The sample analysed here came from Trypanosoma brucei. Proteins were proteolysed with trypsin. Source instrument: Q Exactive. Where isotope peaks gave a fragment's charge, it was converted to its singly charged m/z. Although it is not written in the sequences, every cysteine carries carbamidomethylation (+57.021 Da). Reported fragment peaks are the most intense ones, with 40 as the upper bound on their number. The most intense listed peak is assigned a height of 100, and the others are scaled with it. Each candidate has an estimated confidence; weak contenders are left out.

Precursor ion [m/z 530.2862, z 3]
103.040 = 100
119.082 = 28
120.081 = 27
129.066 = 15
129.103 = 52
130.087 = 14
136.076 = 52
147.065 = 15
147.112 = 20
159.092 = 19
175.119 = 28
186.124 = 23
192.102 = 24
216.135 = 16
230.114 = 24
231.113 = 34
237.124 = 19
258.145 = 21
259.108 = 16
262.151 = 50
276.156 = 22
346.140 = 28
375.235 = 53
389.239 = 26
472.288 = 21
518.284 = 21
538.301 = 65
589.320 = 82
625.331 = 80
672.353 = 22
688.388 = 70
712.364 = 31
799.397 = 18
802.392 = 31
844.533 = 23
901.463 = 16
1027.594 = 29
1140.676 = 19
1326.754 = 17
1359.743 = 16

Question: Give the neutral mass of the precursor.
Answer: 1587.837 Da; that is (m/z − 1.00728) times 3.

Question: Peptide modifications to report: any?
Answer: No, none to report.

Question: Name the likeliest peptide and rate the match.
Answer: TQSKLDEVVAEIEK
Reliability: almost certain, 99%

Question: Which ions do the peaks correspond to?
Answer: {"y1": 147.112, "y2": 276.156, "y3": 389.239, "y4": 518.284, "y5": 589.320, "y6": 688.388, "y12": 1359.743, "b2": 230.114, "b7": 802.392, "b8": 901.463, "y1-18": 129.103, "y1-17": 130.087, "y2-18": 258.145}

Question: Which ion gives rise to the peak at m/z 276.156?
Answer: mz=276.156; ion=y2; description=the last 2 residues (EK), charge 1+

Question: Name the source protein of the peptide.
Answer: Short-chain dehydrogenase, putative (Tb05.30H13.140, Q57VE2), residues 79 to 92.

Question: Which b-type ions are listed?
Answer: b2, b7 and b8.